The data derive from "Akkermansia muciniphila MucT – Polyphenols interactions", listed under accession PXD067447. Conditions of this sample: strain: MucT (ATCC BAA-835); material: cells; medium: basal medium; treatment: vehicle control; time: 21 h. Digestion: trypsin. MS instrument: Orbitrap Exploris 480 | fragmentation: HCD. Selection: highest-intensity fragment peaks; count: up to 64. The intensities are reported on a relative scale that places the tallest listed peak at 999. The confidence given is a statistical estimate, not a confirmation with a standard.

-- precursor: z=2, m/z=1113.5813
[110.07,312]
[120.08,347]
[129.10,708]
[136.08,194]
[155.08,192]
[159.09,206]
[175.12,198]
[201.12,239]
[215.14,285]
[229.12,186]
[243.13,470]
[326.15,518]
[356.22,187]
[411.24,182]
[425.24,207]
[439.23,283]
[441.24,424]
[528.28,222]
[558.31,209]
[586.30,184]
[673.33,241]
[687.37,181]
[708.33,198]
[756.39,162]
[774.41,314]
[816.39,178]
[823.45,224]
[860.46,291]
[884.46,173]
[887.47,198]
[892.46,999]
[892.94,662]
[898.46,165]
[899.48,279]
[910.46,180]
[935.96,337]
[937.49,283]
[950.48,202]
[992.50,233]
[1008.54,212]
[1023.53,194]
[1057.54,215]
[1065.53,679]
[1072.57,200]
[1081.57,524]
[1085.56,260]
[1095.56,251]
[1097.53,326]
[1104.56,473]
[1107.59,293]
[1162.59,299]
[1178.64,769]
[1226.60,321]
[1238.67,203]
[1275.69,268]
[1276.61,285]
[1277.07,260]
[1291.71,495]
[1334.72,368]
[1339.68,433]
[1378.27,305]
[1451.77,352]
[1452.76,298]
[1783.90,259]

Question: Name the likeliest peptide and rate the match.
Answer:
1. ELLSPAYLLEFLEKEM(ox)ER, probability 90%

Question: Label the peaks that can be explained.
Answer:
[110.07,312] [unknown]
[120.08,347] [imm(F)]
[129.10,708] [unknown]
[136.08,194] [imm(Y)]
[155.08,192] [unknown]
[159.09,206] [unknown]
[175.12,198] [y(1)]
[201.12,239] [unknown]
[215.14,285] [a(2)]
[229.12,186] [unknown]
[243.13,470] [b(2)]
[326.15,518] [unknown]
[356.22,187] [b(3)]
[411.24,182] [unknown]
[425.24,207] [b(4)-18]
[439.23,283] [unknown]
[441.24,424] [unknown]
[528.28,222] [unknown]
[558.31,209] [unknown]
[586.30,184] [unknown]
[673.33,241] [unknown]
[687.37,181] [internal PAYLLE]
[708.33,198] [y(5)]
[756.39,162] [b(7)-18]
[774.41,314] [b(7)]
[816.39,178] [unknown]
[823.45,224] [unknown]
[860.46,291] [y(14)-64(2+)]
[884.46,173] [unknown]
[887.47,198] [unknown]
[892.46,999] [y(14)(2+)]
[892.94,662] [unknown]
[898.46,165] [unknown]
[899.48,279] [unknown]
[910.46,180] [unknown]
[935.96,337] [y(15)(2+)]
[937.49,283] [unknown]
[950.48,202] [y(7)]
[992.50,233] [y(16)(2+)]
[1008.54,212] [unknown]
[1023.53,194] [unknown]
[1057.54,215] [unknown]
[1065.53,679] [unknown]
[1072.57,200] [unknown]
[1081.57,524] [prec-64(2+)]
[1085.56,260] [unknown]
[1095.56,251] [unknown]
[1097.53,326] [y(8)]
[1104.56,473] [prec-18(2+)]
[1107.59,293] [unknown]
[1162.59,299] [unknown]
[1178.64,769] [unknown]
[1226.60,321] [unknown]
[1238.67,203] [unknown]
[1275.69,268] [unknown]
[1276.61,285] [unknown]
[1277.07,260] [unknown]
[1291.71,495] [unknown]
[1334.72,368] [unknown]
[1339.68,433] [y(10)]
[1378.27,305] [unknown]
[1451.77,352] [unknown]
[1452.76,298] [y(11)]
[1783.90,259] [y(14)]